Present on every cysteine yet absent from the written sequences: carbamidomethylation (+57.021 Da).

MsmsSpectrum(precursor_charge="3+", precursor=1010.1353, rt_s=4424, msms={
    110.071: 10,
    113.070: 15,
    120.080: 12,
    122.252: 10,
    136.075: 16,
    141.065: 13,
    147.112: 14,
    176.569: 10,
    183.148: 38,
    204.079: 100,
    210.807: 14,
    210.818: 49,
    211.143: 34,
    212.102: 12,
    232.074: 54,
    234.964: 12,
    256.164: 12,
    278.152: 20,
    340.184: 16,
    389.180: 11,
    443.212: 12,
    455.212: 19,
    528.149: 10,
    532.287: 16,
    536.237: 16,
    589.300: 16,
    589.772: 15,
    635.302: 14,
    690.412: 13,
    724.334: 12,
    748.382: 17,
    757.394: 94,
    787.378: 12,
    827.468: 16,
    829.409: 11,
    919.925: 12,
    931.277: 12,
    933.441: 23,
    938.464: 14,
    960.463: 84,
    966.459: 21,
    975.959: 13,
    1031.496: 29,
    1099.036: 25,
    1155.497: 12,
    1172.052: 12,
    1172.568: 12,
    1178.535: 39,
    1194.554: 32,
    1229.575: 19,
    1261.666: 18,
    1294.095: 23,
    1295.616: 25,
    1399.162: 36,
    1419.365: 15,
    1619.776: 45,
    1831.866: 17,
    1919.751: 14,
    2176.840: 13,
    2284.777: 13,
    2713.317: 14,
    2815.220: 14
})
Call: CAPLEDFGGLHPDPNLTYAPDLVEEMK
Probability correct: 0.90
Modifications: only the fixed ones
Formula: C134H202N32O44S2
Monoisotopic mass: 3027.3994 Da
Error: -5.1 ppm
Observed mass: 3027.384 Da
Order taken from the database: C1-A2, P3-L4, F7-H11, P12-D13, P14-L16, P20-D21
Ions assigned: 110.071 [imm H], 120.080 [imm F], 136.075 [imm Y], 147.112 [y1], 183.148 [int(PL-CO)], 204.079 [a2], 211.143 [int(PL)], 212.102 [int(PN)], 232.074 [b2], 278.152 [y2], 340.184 [int(PLE)], 389.180 [y3-H2O], 455.212 [int(PLED)], 536.237 [y4], 635.302 [y5], 748.382 [y6], 960.463 [y8], 975.959 [y17-H2O^2], 1031.496 [y9], 1172.052 [y21^2], 1194.554 [y10], 1229.575 [y22^2], 1294.095 [y23^2], 1295.616 [y11], 1399.162 [y25^2], 1619.776 [y14], 1831.866 [y16]

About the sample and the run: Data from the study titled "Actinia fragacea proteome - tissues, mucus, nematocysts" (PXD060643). The origin of the sample is Actinia fragacea. Experimental condition: extract: SDT buffer protein extract, trypsin digest. The peptides come from proteins digested with trypsin. MS/MS acquired on Q Exactive HF.